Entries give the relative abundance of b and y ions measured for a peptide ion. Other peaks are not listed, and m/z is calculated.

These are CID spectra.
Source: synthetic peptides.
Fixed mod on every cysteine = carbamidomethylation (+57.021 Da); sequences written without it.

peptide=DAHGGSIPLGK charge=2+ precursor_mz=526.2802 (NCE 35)
[
187.0713(1) [b2]
204.1343(5) [y2]
263.1062(1) [b6++]
264.1812(1) [y5++]
317.2183(1) [y3]
324.1302(13) [b3]
336.2080(1) [y7++]
368.1747(1) [b8++]
381.1517(5) [b4]
414.2711(18) [y4]
424.7167(1) [b9++]
433.2481(100) [y9++]
438.1732(2) [b5]
453.2274(1) [b10++]
468.7667(19) [y10++]
527.3552(1) [y5]
614.3872(2) [y6]
638.2892(8) [b7]
671.4086(11) [y7]
728.4301(41) [y8]
735.3420(1) [b8]
848.4261(7) [b9]
865.4890(1) [y9]
905.4476(3) [b10]
936.5261(1) [y10]
]

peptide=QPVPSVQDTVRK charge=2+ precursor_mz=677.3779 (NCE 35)
[
226.1186(3) [b2]
303.2139(7) [y2]
325.1870(17) [b3]
402.2823(5) [y3]
422.2398(4) [b4]
423.2456(4) [y7++]
503.3300(40) [y4]
509.2718(4) [b5]
515.2880(58) [y9++]
564.8222(29) [y10++]
604.3251(50) [b11++]
608.3402(3) [b6]
613.3486(100) [y11++]
618.3569(15) [y5]
736.3988(7) [b7]
746.4155(19) [y6]
845.4839(6) [y7]
851.4258(15) [b8]
932.5160(7) [y8]
1029.5687(49) [y9]
1128.6372(12) [y10]
1207.6429(25) [b11]
1225.6899(29) [y11]
]

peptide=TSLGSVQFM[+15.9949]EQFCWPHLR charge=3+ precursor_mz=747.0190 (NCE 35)
[
213.1346(1) [y3++]
261.6610(1) [y4++]
288.2030(1) [y2]
302.1711(1) [b3]
354.7007(1) [y5++]
359.1925(2) [b4]
425.2619(1) [y3]
434.7160(2) [y6++]
446.2245(1) [b5]
508.2502(3) [y7++]
522.3147(10) [y4]
545.2930(3) [b6]
572.2795(3) [y8++]
636.8008(3) [y9++]
673.3515(4) [b7]
708.3940(5) [y5]
710.3185(8) [y10++]
783.8527(17) [y11++]
820.4199(1) [b8]
847.8820(35) [y12++]
868.4247(7) [y6]
897.4161(27) [y13++]
940.9322(30) [y14++]
967.4553(1) [b9]
969.4429(100) [y15++]
976.4269(1) [b16++]
1015.4930(4) [y7]
1025.9850(47) [y16++]
1032.9690(2) [b17++]
1096.4979(1) [b10]
1143.5516(1) [y8]
1224.5565(1) [b11]
1272.5942(1) [y9]
1371.6249(1) [b12]
1419.6296(1) [y10]
1531.6555(1) [b13]
1566.6980(1) [y11]
1717.7349(1) [b14]
1814.7876(1) [b15]
]

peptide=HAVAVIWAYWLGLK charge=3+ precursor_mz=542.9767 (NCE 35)
[
159.1128(7) [y3++]
190.1080(1) [b4++]
209.1033(1) [b2]
260.1969(10) [y2]
296.1843(4) [b6++]
308.1717(1) [b3]
317.2183(25) [y3]
379.2088(1) [b4]
389.2239(66) [b7++]
390.2262(17) [y6++]
424.7425(100) [b8++]
425.7447(27) [y7++]
430.3024(11) [y4]
478.2773(19) [b5]
506.2742(27) [b9++]
518.7844(70) [y8++]
575.3264(9) [y9++]
591.3613(60) [b6]
599.3138(19) [b10++]
616.3817(24) [y5]
624.8606(1) [y10++]
655.8558(45) [b11++]
660.3792(2) [y11++]
684.3666(36) [b12++]
709.9134(3) [y12++]
740.9086(31) [b13++]
745.4319(1) [y13++]
777.4406(15) [b7]
779.4450(72) [y6]
848.4777(12) [b8]
850.4822(31) [y7]
1011.5411(3) [b9]
1036.5615(9) [y8]
1149.6455(1) [y9]
1197.6204(1) [b10]
1248.7140(1) [y10]
1367.7260(1) [b12]
]

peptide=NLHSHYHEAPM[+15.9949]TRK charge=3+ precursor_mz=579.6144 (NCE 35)
[
183.1002(4) [b3++]
228.1343(2) [b2]
276.1521(1) [y4++]
303.2139(7) [y2]
324.6785(9) [y5++]
360.1971(17) [y6++]
365.1932(8) [b3]
376.6774(3) [b6++]
424.7184(8) [y7++]
445.2068(14) [b7++]
452.2252(3) [b4]
493.2478(22) [y8++]
509.7281(45) [b8++]
545.2466(100) [b9++]
551.2970(11) [y4]
643.3090(19) [y10++]
648.3497(54) [y5]
667.2908(5) [b11++]
686.8250(63) [y11++]
719.3868(39) [y6]
752.3475(13) [b6]
755.3544(99) [y12++]
848.4294(9) [y7]
889.4064(11) [b7]
985.4884(2) [y8]
1018.4490(8) [b8]
1148.5518(1) [y9]
1333.5742(1) [b11]
]

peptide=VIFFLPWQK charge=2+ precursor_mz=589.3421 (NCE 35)
[
213.1598(18) [b2]
275.1714(1) [y2]
360.2282(12) [b3]
409.7316(1) [y6++]
461.2507(1) [y3]
483.2658(42) [y7++]
507.2966(20) [b4]
539.8079(2) [y8++]
558.3035(100) [y4]
620.3807(60) [b5]
671.3875(26) [y5]
717.4334(1) [b6]
818.4559(28) [y6]
903.5127(2) [b7]
965.5244(90) [y7]
1031.5713(9) [b8]
1078.6084(1) [y8]
]

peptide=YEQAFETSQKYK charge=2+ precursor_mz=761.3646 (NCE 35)
[
293.1132(18) [b2]
310.1761(19) [y2]
377.7083(1) [y6++]
421.1718(26) [b3]
438.2711(9) [y3]
442.2296(1) [y7++]
492.2089(18) [b4]
515.7639(1) [y8++]
551.2824(3) [y9++]
566.3297(8) [y4]
606.7802(83) [b10++]
615.3117(58) [y10++]
639.2773(13) [b5]
653.3617(30) [y5]
679.8329(20) [y11++]
688.3119(1) [b11++]
754.4094(55) [y6]
768.3199(4) [b6]
869.3676(5) [b7]
883.4520(84) [y7]
956.3996(3) [b8]
1030.5204(100) [y8]
1084.4581(12) [b9]
1101.5575(71) [y9]
1212.5531(21) [b10]
1229.6161(25) [y10]
1358.6587(3) [y11]
1375.6165(20) [b11]
]

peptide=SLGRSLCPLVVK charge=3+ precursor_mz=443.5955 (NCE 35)
[
147.1128(1) [y1]
173.1284(12) [y3++]
201.1234(5) [b2]
207.6266(1) [b4++]
229.6705(1) [y4++]
246.1812(1) [y2]
251.1426(1) [b5++]
258.1448(1) [b3]
278.1969(2) [y5++]
307.6847(1) [b6++]
345.2496(1) [y3]
358.2122(1) [y6++]
387.7000(5) [b7++]
414.2459(1) [b4]
414.7542(1) [y7++]
436.2263(1) [b8++]
458.2702(1) [y8++]
458.3337(1) [y4]
492.7684(1) [b9++]
501.2780(1) [b5]
536.3208(1) [y9++]
542.3026(1) [b10++]
555.3865(8) [y5]
564.8315(100) [y10++]
591.8368(1) [b11++]
614.3621(1) [b6]
621.3735(2) [y11++]
715.4171(1) [y6]
774.3927(1) [b7]
828.5012(1) [y7]
915.5332(1) [y8]
984.5295(1) [b9]
]

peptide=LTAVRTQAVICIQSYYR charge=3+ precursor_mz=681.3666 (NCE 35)
[
215.1390(3) [b2]
251.1264(9) [y3++]
271.1765(6) [b5++]
286.1761(6) [b3]
338.1823(29) [y2]
385.2445(11) [b4]
415.2138(20) [y6++]
421.2481(43) [b8++]
470.7823(50) [b9++]
495.2291(51) [y7++]
501.2456(44) [y3]
527.3244(64) [b10++]
541.3456(16) [b5]
551.7711(89) [y8++]
588.2776(100) [y4]
601.3054(23) [y9++]
607.3397(95) [b11++]
636.8239(49) [y10++]
642.3933(18) [b6]
716.3362(66) [y5]
727.9110(37) [b13++]
751.3770(18) [y12++]
770.4519(25) [b7]
771.4271(94) [b14++]
829.4203(31) [y6]
829.4276(31) [y13++]
841.4890(22) [b8]
852.9587(35) [b15++]
878.9618(17) [y14++]
914.4803(35) [y15++]
934.4904(57) [b16++]
940.5574(35) [b9]
965.0042(18) [y16++]
989.4509(70) [y7]
1053.6415(36) [b10]
1102.5350(50) [y8]
1213.6721(6) [b11]
1272.6405(1) [y10]
1326.7562(2) [b12]
]

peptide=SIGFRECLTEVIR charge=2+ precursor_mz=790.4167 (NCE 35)
[
258.1448(4) [b3]
288.2030(9) [y2]
365.7265(1) [y6++]
387.2714(49) [y3]
405.2133(4) [b4]
445.7419(2) [y7++]
482.2395(2) [b8++]
510.2632(2) [y8++]
516.3140(17) [y4]
532.7633(4) [b9++]
561.3143(19) [b5]
588.3137(20) [y9++]
597.2846(10) [b10++]
617.3617(32) [y5]
646.8188(6) [b11++]
661.8479(8) [y10++]
690.3569(35) [b6]
690.3586(35) [y11++]
703.3608(2) [b12++]
730.4457(30) [y6]
850.3876(7) [b7]
890.4764(57) [y7]
963.4717(19) [b8]
1019.5190(77) [y8]
1064.5193(13) [b9]
1175.6201(6) [y9]
1193.5619(100) [b10]
1292.6304(51) [b11]
1322.6885(1) [y10]
1379.7100(2) [y11]
1405.7144(59) [b12]
1492.7941(1) [y12]
]

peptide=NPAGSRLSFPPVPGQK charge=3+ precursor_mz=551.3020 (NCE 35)
[
212.1030(11) [b2]
215.1264(5) [y4++]
275.1714(4) [y2]
283.1401(8) [b3]
292.1510(5) [b6++]
313.1870(1) [y6++]
332.1928(4) [y3]
340.1616(5) [b4]
348.6930(4) [b7++]
361.7134(100) [y7++]
392.2090(15) [b8++]
427.1936(9) [b5]
429.2456(19) [y4]
435.2476(11) [y8++]
465.7432(44) [b9++]
478.7636(9) [y9++]
514.2696(45) [b10++]
528.3140(16) [y5]
535.3057(15) [y10++]
562.7960(5) [b11++]
583.2947(4) [b6]
612.3302(9) [b12++]
613.3562(11) [y11++]
625.3668(43) [y6]
656.8723(24) [y12++]
685.3830(96) [y13++]
689.3673(19) [b14++]
696.3787(24) [b7]
720.9016(43) [y14++]
722.4196(83) [y7]
753.3966(28) [b15++]
769.4279(20) [y15++]
783.4108(15) [b8]
869.4880(6) [y8]
930.4792(34) [b9]
956.5200(10) [y9]
1223.6531(1) [b12]
]

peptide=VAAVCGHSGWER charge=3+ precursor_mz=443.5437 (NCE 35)
[
171.1128(12) [b2]
175.1190(1) [y1]
242.1499(2) [b3]
274.1348(1) [y4++]
304.1616(1) [y2]
341.2183(1) [b4]
348.1683(1) [b7++]
386.1803(3) [y6++]
391.6843(1) [b8++]
414.6910(2) [y7++]
420.1951(1) [b9++]
490.2408(1) [y3]
494.7063(7) [y8++]
501.2490(1) [b5]
513.2347(1) [b10++]
544.2405(11) [y9++]
547.2623(1) [y4]
558.2704(1) [b6]
579.7591(100) [y10++]
615.2776(15) [y11++]
634.2944(1) [y5]
695.3293(1) [b7]
771.3533(1) [y6]
828.3748(1) [y7]
988.4054(1) [y8]
]

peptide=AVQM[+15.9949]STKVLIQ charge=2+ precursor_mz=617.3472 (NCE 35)
[
260.1605(25) [y2]
299.1714(3) [b3]
351.2314(1) [y6++]
373.2445(6) [y3]
431.2286(6) [b8++]
446.2068(4) [b4]
468.2652(1) [y8++]
472.3130(12) [y4]
487.7706(36) [b9++]
532.2944(38) [y9++]
533.2388(4) [b5]
544.3126(57) [b10++]
581.8287(3) [y10++]
600.4079(18) [y5]
634.2865(8) [b6]
701.4556(4) [y6]
762.3815(10) [b7]
788.4876(7) [y7]
861.4499(22) [b8]
935.5230(8) [y8]
974.5339(69) [b9]
1063.5817(1) [y9]
1087.6180(100) [b10]
]

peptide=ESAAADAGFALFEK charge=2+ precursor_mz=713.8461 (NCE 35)
[
217.0819(1) [b2]
276.1554(7) [y2]
288.1190(5) [b3]
359.1561(6) [b4]
406.2211(1) [y7++]
423.2238(48) [y3]
430.1932(8) [b5]
499.2531(1) [y9++]
534.7717(1) [y10++]
536.3079(30) [y4]
545.2202(10) [b6]
570.2902(4) [y11++]
605.8088(8) [y12++]
607.3450(34) [y5]
616.2573(15) [b7]
649.3248(2) [y13++]
673.2787(8) [b8]
754.4134(22) [y6]
811.4349(87) [y7]
820.3472(10) [b9]
882.4720(54) [y8]
891.3843(11) [b10]
997.4989(100) [y9]
1004.4683(18) [b11]
1068.5360(58) [y10]
1139.5731(18) [y11]
1151.5367(6) [b12]
1210.6102(7) [y12]
1280.5793(5) [b13]
1297.6423(1) [y13]
]